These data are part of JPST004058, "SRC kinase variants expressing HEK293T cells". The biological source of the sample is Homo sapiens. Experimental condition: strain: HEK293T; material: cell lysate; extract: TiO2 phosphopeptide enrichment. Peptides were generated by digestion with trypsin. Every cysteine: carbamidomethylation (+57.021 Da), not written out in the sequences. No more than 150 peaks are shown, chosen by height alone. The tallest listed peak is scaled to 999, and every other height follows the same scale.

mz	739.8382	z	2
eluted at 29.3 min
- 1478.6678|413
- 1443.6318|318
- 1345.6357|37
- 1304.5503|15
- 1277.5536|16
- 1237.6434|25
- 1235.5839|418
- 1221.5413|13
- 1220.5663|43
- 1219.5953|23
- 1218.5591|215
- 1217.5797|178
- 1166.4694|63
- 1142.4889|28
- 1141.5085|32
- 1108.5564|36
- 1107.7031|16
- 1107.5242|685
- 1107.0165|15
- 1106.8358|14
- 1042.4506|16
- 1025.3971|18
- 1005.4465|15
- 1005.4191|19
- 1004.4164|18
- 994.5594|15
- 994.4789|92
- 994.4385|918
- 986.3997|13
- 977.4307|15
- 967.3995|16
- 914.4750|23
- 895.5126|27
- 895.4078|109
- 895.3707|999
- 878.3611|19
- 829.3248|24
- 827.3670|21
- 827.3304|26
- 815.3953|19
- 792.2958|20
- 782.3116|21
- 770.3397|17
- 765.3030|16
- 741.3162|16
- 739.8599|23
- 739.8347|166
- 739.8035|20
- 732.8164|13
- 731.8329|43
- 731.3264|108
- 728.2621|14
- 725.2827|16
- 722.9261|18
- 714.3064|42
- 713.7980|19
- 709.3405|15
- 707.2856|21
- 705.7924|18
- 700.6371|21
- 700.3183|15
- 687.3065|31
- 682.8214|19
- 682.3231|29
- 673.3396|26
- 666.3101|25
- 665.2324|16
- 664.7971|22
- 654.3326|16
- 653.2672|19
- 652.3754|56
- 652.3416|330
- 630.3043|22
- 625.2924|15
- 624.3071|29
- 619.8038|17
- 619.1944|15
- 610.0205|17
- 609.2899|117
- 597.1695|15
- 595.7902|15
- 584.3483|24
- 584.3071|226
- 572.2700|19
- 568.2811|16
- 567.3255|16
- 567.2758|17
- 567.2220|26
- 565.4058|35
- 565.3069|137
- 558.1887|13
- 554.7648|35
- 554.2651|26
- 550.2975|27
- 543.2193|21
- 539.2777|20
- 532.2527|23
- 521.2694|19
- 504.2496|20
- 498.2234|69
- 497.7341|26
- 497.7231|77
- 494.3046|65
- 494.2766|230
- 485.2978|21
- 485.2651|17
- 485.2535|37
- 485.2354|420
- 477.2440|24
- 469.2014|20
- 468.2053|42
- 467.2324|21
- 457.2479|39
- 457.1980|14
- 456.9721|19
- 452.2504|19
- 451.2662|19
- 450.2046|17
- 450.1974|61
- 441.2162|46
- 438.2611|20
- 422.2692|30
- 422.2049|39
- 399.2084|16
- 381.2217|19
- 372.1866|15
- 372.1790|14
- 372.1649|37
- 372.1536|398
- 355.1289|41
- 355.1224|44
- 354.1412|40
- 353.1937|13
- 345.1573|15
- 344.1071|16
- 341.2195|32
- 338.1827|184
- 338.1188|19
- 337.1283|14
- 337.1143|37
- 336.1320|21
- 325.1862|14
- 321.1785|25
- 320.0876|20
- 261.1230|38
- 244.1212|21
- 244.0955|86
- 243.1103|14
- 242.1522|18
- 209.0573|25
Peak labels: 242.1522 [QL internal], 244.0955 [b2], 338.1827 [y2], 341.2195 [QLV internal], 354.1412 [b3-H2O], 355.1224 [b3-NH3], 372.1536 [b3], 468.2053 [b4-NH3], 477.2440 [y4-NH3], 485.2354 [b4], 494.2766 [y4], 497.7231 [y8(2+)], 498.2234 [y8(2+)+i], 543.2193 [LVY[Phospho]S internal], 554.2651 [y9(2+)], 554.7648 [y9(2+)+i], 565.3069 [y5], 567.2758 [b5-NH3], 584.3071 [b5], 609.2899 [y10-H2O(2+)], 652.3416 [y6], 682.3231 [y11(2+)], 682.8214 [y11(2+)+i], 731.3264 [parent-NH3(2+)], 731.8329 [parent-NH3(2+)+i], 739.8347 [parent(2+)], 827.3304 [b6], 895.3707 [y7], 967.3995 [b8-H2O], 994.4385 [y8], 1025.3971 [b9-NH3], 1107.5242 [y9], 1217.5797 [y10-H2O], 1218.5591 [y10-NH3], 1235.5839 [y10], 1304.5503 [b11], 1345.6357 [y11-H2O], 1478.6678 [parent]
Best match: DQQLVY[Phospho]SAGVYR
Probability: 0.99
Formula: C62H96N17O23P | Explained intensity: 70% | Protein: Anaphase-promoting complex subunit 2 (ANAPC2, Q9UJX6) | Residues: 805-816 | Order not shown by the fragments: G9-V10